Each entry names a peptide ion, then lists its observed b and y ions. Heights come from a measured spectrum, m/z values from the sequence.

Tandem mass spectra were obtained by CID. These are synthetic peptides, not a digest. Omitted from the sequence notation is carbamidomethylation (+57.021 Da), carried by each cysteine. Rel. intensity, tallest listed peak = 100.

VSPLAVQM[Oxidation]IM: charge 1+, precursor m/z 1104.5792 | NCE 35
468.282 3 b5
538.236 9 y4
567.350 4 b6
637.305 4 y5
695.409 8 b7
708.342 6 y6
821.426 2 y7
842.444 31 b8
918.479 73 y8
955.528 100 b9
1005.511 2 y9

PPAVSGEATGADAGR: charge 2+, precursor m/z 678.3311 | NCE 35
195.113 1 b2
232.140 2 y2
266.150 12 b3
303.178 58 y3
365.218 24 b4
418.204 6 y4
424.199 3 y9++
452.250 10 b5
489.242 4 y5
509.272 3 b6
545.760 3 y12++
546.263 22 y6
581.278 2 y13++
629.805 79 y14++
638.314 18 b7
647.311 25 y7
709.352 7 b8
718.348 35 y8
810.399 6 b9
847.390 12 y9
867.421 1 b10
904.412 48 y10
938.458 4 b11
991.444 100 y11
1053.485 79 b12
1090.512 26 y12
1124.522 2 b13
1161.549 24 y13
1181.543 1 b14
1258.602 14 y14

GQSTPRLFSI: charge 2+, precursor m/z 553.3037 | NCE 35
186.087 13 b2
219.134 17 y2
273.119 4 b3
366.202 5 y3
366.724 2 y6++
374.167 11 b4
444.240 3 b8++
460.764 5 y8++
479.286 12 y4
487.756 14 b9++
524.793 2 y9++
627.321 3 b6
635.388 2 y5
732.440 100 y6
740.405 9 b7
833.488 21 y7
887.473 29 b8
920.520 37 y8
974.505 5 b9

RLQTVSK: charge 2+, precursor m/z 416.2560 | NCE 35
147.113 12 y1
217.634 1 y4++
234.145 17 y2
250.153 5 b4++
270.192 4 b2
333.213 4 y3
338.205 59 y6++
343.203 6 b6++
398.251 100 b3
434.261 15 y4
499.299 19 b4
562.320 3 y5
598.367 38 b5
675.404 4 y6
685.399 28 b6

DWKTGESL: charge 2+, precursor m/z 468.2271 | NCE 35
219.134 13 y2
302.114 44 b2
348.177 1 y3
402.680 8 b7++
405.198 2 y4
410.714 4 y7++
430.208 8 b3
506.246 25 y5
531.256 3 b4
588.278 1 b5
634.341 100 y6
717.320 13 b6
804.352 11 b7

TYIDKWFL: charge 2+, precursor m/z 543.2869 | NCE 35
265.118 42 b2
279.170 8 y2
378.202 8 b3
411.231 3 y6++
465.250 3 y3
477.740 14 b7++
493.229 6 b4
593.345 3 y4
621.324 3 b5
708.372 28 y5
807.404 11 b6
821.456 100 y6
954.472 23 b7

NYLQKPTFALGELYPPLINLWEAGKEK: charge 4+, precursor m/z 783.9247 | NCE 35
278.114 2 b2
391.198 5 b3
498.949 2 y13+++
519.256 4 b4
532.309 4 y5
588.824 9 b10++
617.335 4 b11++
647.351 4 b5
653.019 3 y17+++
681.856 23 b12++
690.714 3 y18+++
699.393 2 y12++
714.393 2 y19+++
738.398 35 b13++
744.404 1 b6
747.919 71 y13++
819.930 14 b14++
829.451 100 y14++
845.452 2 b7
847.431 1 y7
868.456 1 b15++
872.148 5 y23+++
885.993 12 y15++
914.834 5 y24+++
916.983 2 b16++
950.514 17 y16++
952.528 15 y25+++
953.181 8 b25+++
973.525 2 b17++
979.025 53 y17++
992.520 2 b8
996.195 2 b26+++
1006.883 2 y26+++
1035.567 4 y18++
1063.557 7 b9
1074.558 1 y9
1176.641 2 b10
1233.663 2 b11

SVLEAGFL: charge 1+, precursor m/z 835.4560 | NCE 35
300.192 1 b3
407.229 5 y4
429.234 5 b4
500.271 11 b5
536.271 8 y5
557.293 18 b6
649.356 13 y6
704.361 100 b7

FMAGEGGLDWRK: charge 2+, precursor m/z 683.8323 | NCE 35
279.116 16 b2
303.214 12 y2
350.153 6 b3
416.227 16 y7++
480.749 12 y8++
489.293 100 y3
509.259 31 y9++
536.217 12 b5
544.778 94 y10++
593.239 6 b6
604.320 19 y4
610.779 28 b11++
650.260 3 b7
717.404 6 y5
763.344 3 b8
774.426 16 y6
831.447 69 y7
878.371 41 b9
960.490 19 y8
1017.511 34 y9
1064.451 22 b10
1088.548 47 y10
1219.589 25 y11
1220.552 22 b11

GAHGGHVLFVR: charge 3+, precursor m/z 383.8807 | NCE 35
129.066 4 b2
175.119 14 y1
259.117 27 b6++
266.125 10 b3
267.674 33 y4++
274.187 10 y2
308.651 88 b7++
317.208 12 y5++
323.146 8 b4
365.193 37 b8++
414.248 8 y7++
421.256 100 y3
438.727 4 b9++
442.759 73 y8++
488.262 6 b10++
511.288 26 y9++
517.227 53 b6
534.340 98 y4
616.295 10 b7
633.408 14 y5

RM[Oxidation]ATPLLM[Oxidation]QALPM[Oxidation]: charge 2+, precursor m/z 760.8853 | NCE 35
263.106 32 y2
376.190 4 y3
476.229 8 b4
537.775 2 b9++
573.281 10 b5
575.286 3 y5
629.836 11 b11++
678.362 5 b12++
686.365 5 b6
722.321 3 y6
799.449 5 b7
835.405 2 y7
946.485 4 b8
1045.542 11 y9
1074.543 2 b9
1145.581 9 b10
1146.590 5 y10
1258.665 100 b11

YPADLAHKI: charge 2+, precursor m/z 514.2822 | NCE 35
260.197 10 y2
261.123 13 b2
332.160 5 b3
384.224 8 y7++
397.256 8 y3
432.751 100 y8++
447.187 13 b4
448.735 86 b8++
468.293 8 y4
560.271 3 b5
581.377 13 y5
631.309 3 b6
696.404 12 y6
767.441 31 y7
768.367 26 b7
864.494 9 y8
896.462 1 b8

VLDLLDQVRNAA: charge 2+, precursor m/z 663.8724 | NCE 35
213.160 2 b2
275.135 3 y3
328.187 10 b3
329.685 1 y6++
431.236 44 y4
441.271 12 b4
500.283 1 y9++
526.809 8 b9++
530.305 20 y5
554.355 21 b5
557.796 4 y10++
583.830 50 b10++
614.338 2 y11++
619.349 100 b11++
658.363 2 y6
669.382 3 b6
773.390 35 y7
797.440 13 b7
886.474 16 y8
896.509 33 b8
999.558 5 y9
1052.610 18 b9
1114.585 11 y10
1166.653 3 b10